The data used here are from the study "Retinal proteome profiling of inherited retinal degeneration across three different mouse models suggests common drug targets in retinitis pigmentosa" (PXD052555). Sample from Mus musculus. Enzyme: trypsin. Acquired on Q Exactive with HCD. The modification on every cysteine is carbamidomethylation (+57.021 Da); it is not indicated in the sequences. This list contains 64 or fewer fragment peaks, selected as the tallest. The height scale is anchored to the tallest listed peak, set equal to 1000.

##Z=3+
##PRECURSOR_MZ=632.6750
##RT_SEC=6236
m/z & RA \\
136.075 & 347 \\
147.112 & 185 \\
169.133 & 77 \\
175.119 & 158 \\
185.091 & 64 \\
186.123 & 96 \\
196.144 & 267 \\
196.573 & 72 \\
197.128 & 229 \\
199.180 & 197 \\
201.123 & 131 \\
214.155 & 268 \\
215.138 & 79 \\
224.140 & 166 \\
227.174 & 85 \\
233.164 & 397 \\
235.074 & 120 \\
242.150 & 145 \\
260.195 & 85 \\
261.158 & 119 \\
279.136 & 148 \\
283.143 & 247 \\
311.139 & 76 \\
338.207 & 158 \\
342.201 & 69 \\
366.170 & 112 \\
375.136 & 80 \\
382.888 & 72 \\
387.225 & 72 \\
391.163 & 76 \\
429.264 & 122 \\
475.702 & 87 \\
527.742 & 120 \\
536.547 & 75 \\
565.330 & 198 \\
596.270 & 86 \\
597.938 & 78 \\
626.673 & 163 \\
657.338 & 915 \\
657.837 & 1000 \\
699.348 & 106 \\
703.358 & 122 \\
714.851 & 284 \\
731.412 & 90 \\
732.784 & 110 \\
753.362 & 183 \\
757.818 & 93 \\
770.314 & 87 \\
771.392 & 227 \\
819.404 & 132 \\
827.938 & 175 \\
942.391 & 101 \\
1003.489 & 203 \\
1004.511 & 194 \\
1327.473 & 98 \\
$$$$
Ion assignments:
- 147.11: y(1) +K
- 260.20: y(2) +L
- 429.26: y(7)(2+)
- 657.34: y(11)(2+)
- 714.85: y(12)(2+) +D
- 771.39: y(13)(2+) +I
- 827.94: y(14)(2+) +L
- 242.15: b(2) +QL
- 224.14: b(2)-18
- 338.21: b(3)-17
- 565.33: b(5)-18
- 753.36: b(13)-18(2+)
- 214.16: a(2)
- 626.67: precursor-18(3+)
- 342.20: internal-LID
- 657.84: y(11)(2+) 13C
ID: QLLIDPEDDVRDNILK (probable)
Modifications: none | Mass error: +1.7 ppm | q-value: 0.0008 | Measured neutral mass: 1895.003 Da | Order not fixed by the main ion series: Q1-L2, P6-D9, V10-I14